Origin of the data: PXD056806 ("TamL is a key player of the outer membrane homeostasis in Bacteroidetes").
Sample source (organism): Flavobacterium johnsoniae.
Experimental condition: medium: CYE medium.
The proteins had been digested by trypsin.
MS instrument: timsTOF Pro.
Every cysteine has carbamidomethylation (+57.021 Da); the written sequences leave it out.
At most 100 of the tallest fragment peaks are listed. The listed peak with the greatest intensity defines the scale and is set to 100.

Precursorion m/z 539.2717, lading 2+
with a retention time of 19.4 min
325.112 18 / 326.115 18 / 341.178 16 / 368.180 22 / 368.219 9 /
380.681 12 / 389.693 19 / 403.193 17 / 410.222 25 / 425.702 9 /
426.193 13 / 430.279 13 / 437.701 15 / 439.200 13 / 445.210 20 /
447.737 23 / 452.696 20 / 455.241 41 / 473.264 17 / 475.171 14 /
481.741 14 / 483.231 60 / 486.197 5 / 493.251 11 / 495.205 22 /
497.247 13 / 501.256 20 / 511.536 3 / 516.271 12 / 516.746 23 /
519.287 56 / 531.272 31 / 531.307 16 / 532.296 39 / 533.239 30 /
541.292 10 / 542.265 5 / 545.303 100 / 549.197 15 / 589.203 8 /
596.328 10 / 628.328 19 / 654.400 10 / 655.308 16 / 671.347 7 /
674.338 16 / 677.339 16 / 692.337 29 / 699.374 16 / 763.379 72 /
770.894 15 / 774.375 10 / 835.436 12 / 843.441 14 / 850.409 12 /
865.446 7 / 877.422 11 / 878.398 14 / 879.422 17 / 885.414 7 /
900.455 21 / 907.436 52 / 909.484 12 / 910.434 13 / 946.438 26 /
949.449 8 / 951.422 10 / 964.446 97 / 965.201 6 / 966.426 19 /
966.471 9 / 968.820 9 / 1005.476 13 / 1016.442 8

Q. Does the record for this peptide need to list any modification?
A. Yes, record oxidation on M6.

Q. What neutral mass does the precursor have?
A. With 1.00728 as the proton mass, (m/z − 1.00728) × 2 = 1076.529 Da.

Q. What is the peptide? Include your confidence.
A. IGGSAM[Oxidation]DAIAR
Certainty: 99%

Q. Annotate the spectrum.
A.
425.702 y8²⁺
430.279 y4
445.210 y9-H2O²⁺
533.239 b6
545.303 y5
655.308 b8-CH4SO
674.338 y6-H2O
692.337 y6
699.374 y7-CH4SO
763.379 y7
850.409 y8
885.414 b10-H2O
900.455 y10-CH4SO
907.436 y9
946.438 y10-H2O
964.446 y10

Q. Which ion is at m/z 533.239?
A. It is b6 at m/z 533.239: the first 6 residues (IGGSAM), charge 1+.